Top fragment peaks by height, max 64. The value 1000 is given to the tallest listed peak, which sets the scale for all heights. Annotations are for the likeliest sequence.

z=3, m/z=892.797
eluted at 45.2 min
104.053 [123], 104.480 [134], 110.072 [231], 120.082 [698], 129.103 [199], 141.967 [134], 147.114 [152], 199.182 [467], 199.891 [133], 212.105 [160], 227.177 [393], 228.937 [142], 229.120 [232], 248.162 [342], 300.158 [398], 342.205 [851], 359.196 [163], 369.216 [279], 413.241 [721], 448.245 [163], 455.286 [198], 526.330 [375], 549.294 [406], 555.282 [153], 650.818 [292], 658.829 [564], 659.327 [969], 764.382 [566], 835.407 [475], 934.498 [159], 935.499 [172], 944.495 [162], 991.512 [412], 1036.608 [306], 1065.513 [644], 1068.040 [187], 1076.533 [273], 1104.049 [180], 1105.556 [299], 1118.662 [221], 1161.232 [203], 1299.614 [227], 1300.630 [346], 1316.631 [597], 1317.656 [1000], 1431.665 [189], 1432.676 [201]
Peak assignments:
147.114: y1 +K
248.162: y2 +T
448.245: y4 +AE
549.294: y5 +T
764.382: y7 +SQ
934.498: y9 +GL
991.512: y10 +G
1105.556: y11 +N
658.829: y13²⁺ +PN
227.177: b2 +LI
342.205: b3 +D
455.286: b4 +L
526.330: b5 +A
129.103: y1-H2O
359.196: y3-H2O
1299.614: y13-NH3
199.182: a2
212.105: internal PN
229.120: internal ID
300.158: internal DLA
369.216: internal LAPS
413.241: internal IDLA
120.082: imm F
935.499: y9+i
Candidate sequences:
* LIDLAPSIAGFFDPNNGGLSQTAETK (0.99)
Modified residues: none; Molecular formula: C119H186N30O40; Calculated monoisotopic mass: 2675.3443 Da; Explained intensity: 54%; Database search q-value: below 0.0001; Protein match: Uncharacterized protein (DEACI_0266, A0A8S0X2Z7); Location: 126-151; Species: Acididesulfobacillus acetoxydans; Neutral mass: 2675.369 Da

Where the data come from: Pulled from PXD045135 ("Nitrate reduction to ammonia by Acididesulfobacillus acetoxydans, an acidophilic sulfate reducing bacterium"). The sample is from Acididesulfobacillus acetoxydans. Recorded for this sample: strain: DSM 29876; material: cells; medium: anoxic basal medium with glycerol and yeast extract; time: mid-exponential phase; treatment: nitrate as electron acceptor (20 mM nitrate). Protease: trypsin. Acquired on Orbitrap Exploris 480 with HCD.